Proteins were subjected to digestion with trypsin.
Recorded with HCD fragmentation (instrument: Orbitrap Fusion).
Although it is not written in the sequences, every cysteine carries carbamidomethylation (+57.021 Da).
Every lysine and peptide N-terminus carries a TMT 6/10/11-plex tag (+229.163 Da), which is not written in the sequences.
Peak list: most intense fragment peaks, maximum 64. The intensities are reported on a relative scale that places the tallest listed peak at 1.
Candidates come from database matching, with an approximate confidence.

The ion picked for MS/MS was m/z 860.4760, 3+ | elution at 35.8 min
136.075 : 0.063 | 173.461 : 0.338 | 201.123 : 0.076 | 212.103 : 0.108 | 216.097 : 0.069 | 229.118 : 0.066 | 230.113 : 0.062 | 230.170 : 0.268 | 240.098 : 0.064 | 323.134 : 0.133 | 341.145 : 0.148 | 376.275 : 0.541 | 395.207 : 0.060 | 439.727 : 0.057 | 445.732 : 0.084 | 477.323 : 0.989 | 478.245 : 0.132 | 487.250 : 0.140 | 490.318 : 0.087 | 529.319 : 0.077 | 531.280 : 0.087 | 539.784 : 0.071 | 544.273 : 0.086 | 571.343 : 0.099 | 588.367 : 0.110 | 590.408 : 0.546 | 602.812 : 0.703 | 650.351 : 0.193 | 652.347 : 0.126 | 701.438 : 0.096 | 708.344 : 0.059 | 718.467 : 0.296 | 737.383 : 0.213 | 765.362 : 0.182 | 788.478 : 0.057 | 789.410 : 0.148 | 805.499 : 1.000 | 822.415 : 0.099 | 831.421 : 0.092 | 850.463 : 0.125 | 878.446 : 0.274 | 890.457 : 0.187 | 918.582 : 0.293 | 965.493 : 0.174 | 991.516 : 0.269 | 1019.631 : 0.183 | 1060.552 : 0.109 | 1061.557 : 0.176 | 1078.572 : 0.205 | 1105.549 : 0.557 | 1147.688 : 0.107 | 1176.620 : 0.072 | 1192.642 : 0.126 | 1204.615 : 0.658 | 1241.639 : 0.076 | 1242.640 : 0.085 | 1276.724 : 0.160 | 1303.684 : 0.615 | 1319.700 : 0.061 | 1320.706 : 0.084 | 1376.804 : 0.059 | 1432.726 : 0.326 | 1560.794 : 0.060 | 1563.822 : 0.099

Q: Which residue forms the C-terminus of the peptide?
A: The residue is lysine (K).

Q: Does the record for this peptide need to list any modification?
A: Yes (dioxidation on W4).

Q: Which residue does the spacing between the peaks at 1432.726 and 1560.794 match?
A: With a residue mass of 128.059, glutamine (Q) matches the gap of 128.068.

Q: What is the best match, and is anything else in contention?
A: VNQW[Dioxidation]TTNVVEQTLSQLTK - 0.90

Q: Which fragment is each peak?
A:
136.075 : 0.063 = unassigned | 173.461 : 0.338 = unassigned | 201.123 : 0.076 = internal LS | 212.103 : 0.108 = internal QT-H2O | 216.097 : 0.069 = internal TN | 229.118 : 0.066 = internal VE | 230.113 : 0.062 = internal QT | 230.170 : 0.268 = whole tag | 240.098 : 0.064 = unassigned | 323.134 : 0.133 = unassigned | 341.145 : 0.148 = unassigned | 376.275 : 0.541 = y1 | 395.207 : 0.060 = unassigned | 439.727 : 0.057 = unassigned | 445.732 : 0.084 = unassigned | 477.323 : 0.989 = y2 | 478.245 : 0.132 = unassigned | 487.250 : 0.140 = unassigned | 490.318 : 0.087 = unassigned | 529.319 : 0.077 = unassigned | 531.280 : 0.087 = unassigned | 539.784 : 0.071 = unassigned | 544.273 : 0.086 = unassigned | 571.343 : 0.099 = b3 | 588.367 : 0.110 = unassigned | 590.408 : 0.546 = y3 | 602.812 : 0.703 = unassigned | 650.351 : 0.193 = unassigned | 652.347 : 0.126 = unassigned | 701.438 : 0.096 = y4-NH3 | 708.344 : 0.059 = unassigned | 718.467 : 0.296 = y4 | 737.383 : 0.213 = unassigned | 765.362 : 0.182 = unassigned | 788.478 : 0.057 = y5-NH3 | 789.410 : 0.148 = b4 | 805.499 : 1.000 = y5 | 822.415 : 0.099 = unassigned | 831.421 : 0.092 = unassigned | 850.463 : 0.125 = unassigned | 878.446 : 0.274 = unassigned | 890.457 : 0.187 = b5 | 918.582 : 0.293 = y6 | 965.493 : 0.174 = unassigned | 991.516 : 0.269 = unassigned | 1019.631 : 0.183 = y7 | 1060.552 : 0.109 = y16-NH3²⁺ | 1061.557 : 0.176 = unassigned | 1078.572 : 0.205 = unassigned | 1105.549 : 0.557 = b7 | 1147.688 : 0.107 = y8 | 1176.620 : 0.072 = a8 | 1192.642 : 0.126 = unassigned | 1204.615 : 0.658 = b8 | 1241.639 : 0.076 = unassigned | 1242.640 : 0.085 = unassigned | 1276.724 : 0.160 = y9 | 1303.684 : 0.615 = b9 | 1319.700 : 0.061 = unassigned | 1320.706 : 0.084 = unassigned | 1376.804 : 0.059 = unassigned | 1432.726 : 0.326 = b10 | 1560.794 : 0.060 = b11 | 1563.822 : 0.099 = unassigned

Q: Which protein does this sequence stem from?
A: Dynein light chain Tctex-type 1 (DYNLT1, P63172), residues 39 to 56.